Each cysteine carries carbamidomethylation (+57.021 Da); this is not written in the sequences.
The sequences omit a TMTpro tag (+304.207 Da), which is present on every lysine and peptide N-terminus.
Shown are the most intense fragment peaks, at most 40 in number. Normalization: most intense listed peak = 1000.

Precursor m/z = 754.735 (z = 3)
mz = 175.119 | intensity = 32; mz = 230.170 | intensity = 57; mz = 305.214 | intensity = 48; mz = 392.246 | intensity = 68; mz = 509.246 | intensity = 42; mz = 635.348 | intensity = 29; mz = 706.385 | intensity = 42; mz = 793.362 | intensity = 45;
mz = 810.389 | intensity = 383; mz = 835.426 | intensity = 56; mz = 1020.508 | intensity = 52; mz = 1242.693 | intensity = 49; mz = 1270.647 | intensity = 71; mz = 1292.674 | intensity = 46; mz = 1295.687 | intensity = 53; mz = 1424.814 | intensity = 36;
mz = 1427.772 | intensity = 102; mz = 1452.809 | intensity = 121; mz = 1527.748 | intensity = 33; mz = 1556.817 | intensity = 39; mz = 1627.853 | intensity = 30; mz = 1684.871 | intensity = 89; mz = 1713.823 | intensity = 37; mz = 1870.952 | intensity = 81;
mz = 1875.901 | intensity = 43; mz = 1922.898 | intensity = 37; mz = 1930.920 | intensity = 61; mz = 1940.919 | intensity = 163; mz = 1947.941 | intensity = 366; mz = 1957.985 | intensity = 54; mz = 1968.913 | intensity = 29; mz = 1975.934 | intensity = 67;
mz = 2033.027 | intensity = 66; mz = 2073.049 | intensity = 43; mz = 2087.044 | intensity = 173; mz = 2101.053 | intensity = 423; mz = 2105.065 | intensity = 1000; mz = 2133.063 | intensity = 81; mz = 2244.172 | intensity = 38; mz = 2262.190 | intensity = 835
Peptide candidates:
1. SWGAEGQKPGFGYGGR, 99%
Molecular formula: C90[13C]14H154N24[15N]4O28
Theoretical neutral mass: 2261.1838 Da
From protein: Myelin basic protein (Mbp, P02688)
Protein's organism: Rattus norvegicus
Observed mass: 2261.183 Da
Residues the ladder does not order: G6-Q7, P9-F11, G12-G15
Peak labels:
mz = 175.119 | intensity = 32 | annotation = y1; mz = 230.170 | intensity = 57 | annotation = unassigned; mz = 305.214 | intensity = 48 | annotation = cleaved tag; mz = 392.246 | intensity = 68 | annotation = b1; mz = 509.246 | intensity = 42 | annotation = y5; mz = 635.348 | intensity = 29 | annotation = b3; mz = 706.385 | intensity = 42 | annotation = b4; mz = 793.362 | intensity = 45 | annotation = y8-17;
mz = 810.389 | intensity = 383 | annotation = y8; mz = 835.426 | intensity = 56 | annotation = b5; mz = 1020.508 | intensity = 52 | annotation = b7; mz = 1242.693 | intensity = 49 | annotation = y9; mz = 1270.647 | intensity = 71 | annotation = unassigned; mz = 1292.674 | intensity = 46 | annotation = unassigned; mz = 1295.687 | intensity = 53 | annotation = unassigned; mz = 1424.814 | intensity = 36 | annotation = a8;
mz = 1427.772 | intensity = 102 | annotation = y11; mz = 1452.809 | intensity = 121 | annotation = b8; mz = 1527.748 | intensity = 33 | annotation = unassigned; mz = 1556.817 | intensity = 39 | annotation = y12; mz = 1627.853 | intensity = 30 | annotation = y13; mz = 1684.871 | intensity = 89 | annotation = y14; mz = 1713.823 | intensity = 37 | annotation = unassigned; mz = 1870.952 | intensity = 81 | annotation = y15;
mz = 1875.901 | intensity = 43 | annotation = unassigned; mz = 1922.898 | intensity = 37 | annotation = unassigned; mz = 1930.920 | intensity = 61 | annotation = unassigned; mz = 1940.919 | intensity = 163 | annotation = unassigned; mz = 1947.941 | intensity = 366 | annotation = unassigned; mz = 1957.985 | intensity = 54 | annotation = unassigned; mz = 1968.913 | intensity = 29 | annotation = unassigned; mz = 1975.934 | intensity = 67 | annotation = unassigned;
mz = 2033.027 | intensity = 66 | annotation = unassigned; mz = 2073.049 | intensity = 43 | annotation = unassigned; mz = 2087.044 | intensity = 173 | annotation = unassigned; mz = 2101.053 | intensity = 423 | annotation = unassigned; mz = 2105.065 | intensity = 1000 | annotation = unassigned; mz = 2133.063 | intensity = 81 | annotation = unassigned; mz = 2244.172 | intensity = 38 | annotation = unassigned; mz = 2262.190 | intensity = 835 | annotation = prec

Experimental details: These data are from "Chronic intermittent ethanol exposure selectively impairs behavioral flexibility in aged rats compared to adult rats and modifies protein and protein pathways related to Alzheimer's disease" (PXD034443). The sample under study is from Rattus norvegicus. Recorded for this sample: material: hippocampus; time: aged (70 weeks old at start); tmt mix: ethanol gavage and water gavage rats; fraction: 12. Protease: trypsin. Tandem mass spectra were obtained on Q Exactive HF.